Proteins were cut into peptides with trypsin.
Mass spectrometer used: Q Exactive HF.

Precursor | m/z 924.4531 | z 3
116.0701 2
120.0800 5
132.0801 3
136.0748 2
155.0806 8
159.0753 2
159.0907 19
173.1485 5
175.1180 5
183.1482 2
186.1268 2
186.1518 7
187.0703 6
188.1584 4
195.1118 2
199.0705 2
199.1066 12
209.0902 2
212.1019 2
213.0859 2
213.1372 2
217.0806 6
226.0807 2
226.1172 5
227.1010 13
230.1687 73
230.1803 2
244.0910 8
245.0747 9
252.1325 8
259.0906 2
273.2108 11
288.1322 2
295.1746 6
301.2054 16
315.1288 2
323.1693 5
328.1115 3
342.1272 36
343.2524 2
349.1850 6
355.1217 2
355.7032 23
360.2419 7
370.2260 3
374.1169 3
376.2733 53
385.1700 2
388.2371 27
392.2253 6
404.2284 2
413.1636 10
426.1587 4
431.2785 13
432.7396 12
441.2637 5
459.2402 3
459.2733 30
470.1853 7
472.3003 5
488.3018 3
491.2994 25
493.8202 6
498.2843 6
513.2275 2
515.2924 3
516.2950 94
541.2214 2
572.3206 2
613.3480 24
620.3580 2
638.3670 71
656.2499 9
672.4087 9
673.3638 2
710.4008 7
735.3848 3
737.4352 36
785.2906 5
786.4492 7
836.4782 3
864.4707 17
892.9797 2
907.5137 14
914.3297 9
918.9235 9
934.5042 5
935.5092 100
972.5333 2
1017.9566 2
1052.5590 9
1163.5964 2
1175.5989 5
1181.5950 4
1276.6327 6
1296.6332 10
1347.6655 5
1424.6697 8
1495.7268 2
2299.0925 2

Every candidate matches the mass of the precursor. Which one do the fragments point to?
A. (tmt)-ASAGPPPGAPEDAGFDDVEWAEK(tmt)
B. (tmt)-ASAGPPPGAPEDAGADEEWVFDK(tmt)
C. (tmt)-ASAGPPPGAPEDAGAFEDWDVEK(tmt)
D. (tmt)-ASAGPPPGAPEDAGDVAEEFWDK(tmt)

Answer: B

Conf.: confident, 99%
Identified fragments: 120.08 = imm(F) | 155.08 = internal GP | 159.08 = internal SA | 159.09 = imm(W) | 187.07 = internal DA | 195.11 = internal PP | 199.11 = internal PE-CO | 209.09 = internal PE-H2O | 217.08 = internal ED-CO | 226.12 = internal AGP | 227.10 = internal PE | 230.17 = whole tag | 244.09 = internal DAG | 245.07 = internal ED | 252.13 = internal GPP | 259.09 = internal EE | 273.21 = a1 | 301.21 = b1 | 315.13 = internal DAGA | 323.17 = internal AGPP | 342.13 = internal PED | 349.19 = internal GPPP | 360.24 = a2 | 370.23 = b2-H2O | 374.12 = internal DEE | 376.27 = y1 | 388.24 = b2 | 413.16 = internal APED | 431.28 = a3 | 441.26 = b3-H2O | 459.27 = b3 | 470.19 = internal PEDAG | 488.30 = a4 | 491.30 = y2 | 498.28 = b4-H2O | 516.30 = b4 | 541.22 = internal PEDAGA | 613.35 = b5 | 620.36 = y3-H2O | 638.37 = y3 | 710.40 = b6 | 737.44 = y4 | 836.48 = a8 | 864.47 = b8 | 907.51 = a9 | 918.92 = y14²⁺ | 935.51 = b9 | 1052.56 = y6 | 1163.60 = y7-H2O | 1181.60 = y7 | 1276.63 = b12 | 1296.63 = y8 | 1347.67 = b13 | 1424.67 = y10 | 1495.73 = y11